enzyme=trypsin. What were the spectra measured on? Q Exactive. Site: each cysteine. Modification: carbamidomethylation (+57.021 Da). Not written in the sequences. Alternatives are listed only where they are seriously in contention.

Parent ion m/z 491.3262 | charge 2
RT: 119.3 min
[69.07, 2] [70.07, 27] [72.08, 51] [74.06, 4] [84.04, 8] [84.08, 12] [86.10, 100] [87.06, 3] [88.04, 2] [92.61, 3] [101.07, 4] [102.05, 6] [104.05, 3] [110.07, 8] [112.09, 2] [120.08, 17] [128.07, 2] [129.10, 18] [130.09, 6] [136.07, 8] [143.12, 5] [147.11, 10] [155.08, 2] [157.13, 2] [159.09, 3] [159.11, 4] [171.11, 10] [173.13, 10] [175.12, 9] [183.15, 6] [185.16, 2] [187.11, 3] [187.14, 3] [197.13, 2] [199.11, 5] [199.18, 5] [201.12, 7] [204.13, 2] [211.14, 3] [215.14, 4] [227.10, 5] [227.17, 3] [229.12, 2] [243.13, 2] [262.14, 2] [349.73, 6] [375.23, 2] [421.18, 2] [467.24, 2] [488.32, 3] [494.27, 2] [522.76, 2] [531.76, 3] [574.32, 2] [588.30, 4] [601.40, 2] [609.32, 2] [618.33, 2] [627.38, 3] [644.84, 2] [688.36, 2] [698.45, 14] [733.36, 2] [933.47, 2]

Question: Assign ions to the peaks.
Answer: [(86.10, "immonium L/I"), (72.08, "immonium V"), (70.07, "immonium P"), (698.45, "y(6)"), (171.11, "b(2)"), (173.13, "int LS-CO"), (175.12, "y(1)"), (201.12, "int LS"), (349.73, "y(6) 2+"), (183.15, "int IP-CO"), (143.12, "a(2)"), (199.18, "int LL-CO"), (488.32, "y(4)"), (227.17, "int LL"), (211.14, "int IP"), (601.40, "y(5)"), (375.23, "y(3)"), (112.09, "immonium R-NH3")]

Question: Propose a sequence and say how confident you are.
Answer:
1. VAIPLLSIR (0.99)

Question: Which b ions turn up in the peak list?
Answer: b2.

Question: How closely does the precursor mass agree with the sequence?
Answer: The calculated m/z equals 491.3264; accordingly, the error equals -0.4 ppm.

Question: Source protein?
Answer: Multiple C2 and transmembrane domain-containing protein 2-like (LOC115580689, A0A671TIW9), residues 613 to 621.

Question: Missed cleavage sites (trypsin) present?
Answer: None.